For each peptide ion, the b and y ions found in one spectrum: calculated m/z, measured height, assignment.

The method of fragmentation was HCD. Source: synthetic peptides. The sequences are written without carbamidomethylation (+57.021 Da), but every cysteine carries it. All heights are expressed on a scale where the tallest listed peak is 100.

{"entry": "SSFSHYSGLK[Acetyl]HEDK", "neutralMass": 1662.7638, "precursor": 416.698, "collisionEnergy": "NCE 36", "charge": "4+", "ions": [[147.113, 51, "y1"], [175.071, 25, "b2"], [262.140, 40, "y2"], [264.624, 25, "y4(2+)"], [349.677, 15, "y5(2+)"], [391.182, 28, "y3"], [406.219, 5, "y6(2+)"], [419.207, 26, "y10(3+)"], [434.730, 18, "y7(2+)"], [448.218, 6, "y11(3+)"], [478.246, 24, "y8(2+)"], [528.241, 100, "y4"], [559.777, 15, "y9(2+)"], [628.307, 13, "y10(2+)"], [671.823, 4, "y11(2+)"], [698.347, 50, "y5"], [811.431, 14, "y6"], [868.452, 28, "y7"], [955.484, 48, "y8"], [1118.548, 23, "y9"]]}

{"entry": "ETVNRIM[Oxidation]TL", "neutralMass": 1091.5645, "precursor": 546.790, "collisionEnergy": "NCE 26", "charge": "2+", "ions": [[132.102, 18, "y1"], [231.098, 28, "b2"], [233.150, 100, "y2"], [330.166, 3, "b3"], [357.201, 2, "b6(2+)"], [380.185, 29, "y3"], [430.718, 8, "b7(2+)"], [431.744, 9, "y7(2+)"], [444.209, 2, "b4"], [481.242, 12, "b8(2+)"], [482.268, 3, "y8(2+)"], [493.269, 8, "y4"], [600.310, 20, "b5"], [649.370, 22, "y5"], [713.394, 34, "b6"], [763.413, 82, "y6"], [860.429, 55, "b7"], [862.482, 68, "y7"], [961.477, 9, "b8"], [963.529, 7, "y8"]]}

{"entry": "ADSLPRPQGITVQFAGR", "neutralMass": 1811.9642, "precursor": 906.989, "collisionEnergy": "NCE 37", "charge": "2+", "ions": [[175.119, 9, "y1"], [187.071, 3, "b2"], [232.140, 2, "y2"], [274.103, 12, "b3"], [303.178, 2, "y3"], [450.246, 3, "y4"], [568.807, 1, "b11(2+)"], [578.305, 3, "y5"], [587.322, 5, "y11(2+)"], [640.341, 7, "b6"], [677.373, 2, "y6"], [713.899, 11, "y13(2+)"], [770.441, 1, "y14(2+)"], [778.421, 4, "y7"], [813.957, 100, "y15(2+)"], [891.505, 1, "y8"], [948.526, 6, "y9"], [1035.558, 3, "b10"], [1076.585, 1, "y10"], [1136.606, 4, "b11"], [1173.637, 29, "y11"], [1235.674, 5, "b12"], [1363.733, 4, "b13"]]}

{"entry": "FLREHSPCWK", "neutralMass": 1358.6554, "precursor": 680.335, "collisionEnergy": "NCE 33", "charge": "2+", "ions": [[147.113, 37, "y1"], [333.192, 76, "y2"], [342.185, 5, "b5(2+)"], [385.701, 18, "b6(2+)"], [417.261, 17, "b3"], [434.227, 21, "b7(2+)"], [493.223, 31, "y3"], [514.243, 84, "b8(2+)"], [546.303, 20, "b4"], [550.259, 5, "y8(2+)"], [590.276, 96, "y4"], [606.801, 5, "y9(2+)"], [607.282, 42, "b9(2+)"], [677.308, 33, "y5"], [683.362, 78, "b5"], [770.394, 100, "b6"], [814.366, 13, "y6"], [867.447, 5, "b7"], [943.409, 8, "y7"], [1027.478, 56, "b8"], [1099.510, 7, "y8"], [1213.557, 14, "b9"]]}

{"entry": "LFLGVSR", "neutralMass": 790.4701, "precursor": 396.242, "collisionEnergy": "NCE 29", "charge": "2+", "ions": [[175.119, 6, "y1"], [261.160, 23, "b2"], [262.151, 3, "y2"], [266.166, 1, "y5(2+)"], [361.219, 4, "y3"], [418.241, 49, "y4"], [531.325, 100, "y5"], [678.393, 28, "y6"]]}

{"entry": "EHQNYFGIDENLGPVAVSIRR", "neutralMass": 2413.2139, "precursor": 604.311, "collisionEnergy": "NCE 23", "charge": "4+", "ions": [[267.109, 1, "b2"], [336.640, 4, "b5(2+)"], [395.167, 1, "b3"], [410.175, 2, "b6(2+)"], [438.685, 6, "b7(2+)"], [449.285, 9, "y8(2+)"], [475.932, 6, "y13(3+)"], [477.796, 60, "y9(2+)"], [495.227, 5, "b8(2+)"], [509.210, 6, "b4"], [513.626, 4, "y14(3+)"], [532.634, 2, "y15(3+)"], [534.338, 23, "y10(2+)"], [552.741, 5, "b9(2+)"], [581.656, 3, "y16(3+)"], [591.359, 37, "y11(2+)"], [617.262, 2, "b10(2+)"], [655.881, 29, "y12(2+)"], [672.274, 26, "b5"], [674.284, 7, "b11(2+)"], [713.394, 100, "y13(2+)"], [730.826, 5, "b12(2+)"], [769.936, 11, "y14(2+)"], [798.447, 51, "y15(2+)"], [819.342, 12, "b6"], [871.981, 5, "y16(2+)"], [876.363, 35, "b7"], [989.448, 10, "b8"], [1104.474, 3, "b9"], [1233.517, 1, "b10"]]}

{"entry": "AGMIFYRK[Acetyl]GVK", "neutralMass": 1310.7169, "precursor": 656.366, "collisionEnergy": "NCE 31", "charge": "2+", "ions": [[129.066, 2, "b2"], [147.113, 26, "y1"], [246.181, 6, "y2"], [260.106, 47, "b3"], [303.203, 7, "y3"], [373.190, 11, "b4"], [396.740, 1, "y6(2+)"], [470.274, 20, "y7(2+)"], [473.308, 7, "y4"], [520.259, 4, "b5"], [526.816, 37, "y8(2+)"], [533.779, 3, "b9(2+)"], [583.313, 2, "b10(2+)"], [592.336, 23, "y9(2+)"], [620.847, 23, "y10(2+)"], [629.409, 15, "y5"], [792.473, 42, "y6"], [839.423, 6, "b7"], [939.541, 100, "y7"], [1009.529, 5, "b8"], [1052.625, 30, "y8"], [1066.550, 18, "b9"], [1165.619, 27, "b10"], [1183.666, 8, "y9"], [1240.687, 1, "y10"]]}

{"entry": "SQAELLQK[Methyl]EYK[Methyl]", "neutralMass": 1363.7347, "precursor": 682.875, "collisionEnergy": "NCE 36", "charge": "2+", "ions": [[161.128, 25, "y1"], [216.098, 100, "b2"], [287.135, 44, "b3"], [324.192, 78, "y2"], [416.178, 13, "b4"], [453.234, 14, "y3"], [475.289, 18, "y7(2+)"], [529.262, 4, "b5"], [539.811, 11, "y8(2+)"], [575.329, 31, "y9(2+)"], [595.345, 27, "y4"], [639.359, 12, "y10(2+)"], [723.404, 31, "y5"], [836.488, 51, "y6"], [949.572, 50, "y7"], [1041.557, 21, "b9"], [1078.614, 36, "y8"], [1149.651, 73, "y9"]]}

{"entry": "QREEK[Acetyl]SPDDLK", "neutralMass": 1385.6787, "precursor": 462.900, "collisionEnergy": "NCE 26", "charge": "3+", "ions": [[147.113, 14, "y1"], [260.197, 39, "y2"], [272.130, 1, "b4(2+)"], [285.167, 3, "b2"], [294.155, 28, "y5(2+)"], [337.671, 8, "y6(2+)"], [357.182, 21, "b5(2+)"], [375.224, 8, "y3"], [400.698, 13, "b6(2+)"], [414.210, 3, "b3"], [422.724, 3, "y7(2+)"], [490.251, 9, "y4"], [543.252, 42, "b4"], [564.252, 2, "b9(2+)"], [587.304, 100, "y5"], [629.817, 5, "y10(2+)"], [674.336, 46, "y6"], [713.358, 13, "b5"], [800.390, 13, "b6"], [844.441, 2, "y7"]]}

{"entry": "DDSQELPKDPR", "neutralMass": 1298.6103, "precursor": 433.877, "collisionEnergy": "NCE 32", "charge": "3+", "ions": [[175.119, 12, "y1"], [231.061, 8, "b2"], [272.172, 100, "y2"], [306.677, 3, "y5(2+)"], [612.346, 8, "y5"], [725.430, 2, "y6"], [854.473, 2, "y7"], [913.426, 1, "b8"]]}

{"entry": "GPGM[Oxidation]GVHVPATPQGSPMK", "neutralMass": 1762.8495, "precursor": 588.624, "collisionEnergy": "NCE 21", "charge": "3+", "ions": [[155.081, 8, "b2"], [212.103, 3, "b3"], [326.647, 15, "b7(2+)"], [372.689, 64, "y7(2+)"], [375.206, 2, "y3"], [376.181, 43, "b8(2+)"], [423.213, 7, "y8(2+)"], [424.708, 4, "b9(2+)"], [460.226, 7, "b10(2+)"], [507.258, 100, "y10(2+)"], [510.750, 37, "b11(2+)"], [519.260, 6, "y5"], [556.792, 6, "y11(2+)"], [623.306, 2, "b13(2+)"], [625.322, 2, "y12(2+)"], [647.318, 7, "y6"], [652.287, 14, "b7"], [703.366, 6, "y14(2+)"], [744.371, 49, "y7"], [751.356, 52, "b8"], [776.884, 4, "y15(2+)"], [805.395, 42, "y16(2+)"], [809.379, 3, "b17(2+)"], [845.419, 8, "y8"], [916.456, 3, "y9"], [919.445, 5, "b10"], [1013.508, 35, "y10"], [1020.493, 22, "b11"]]}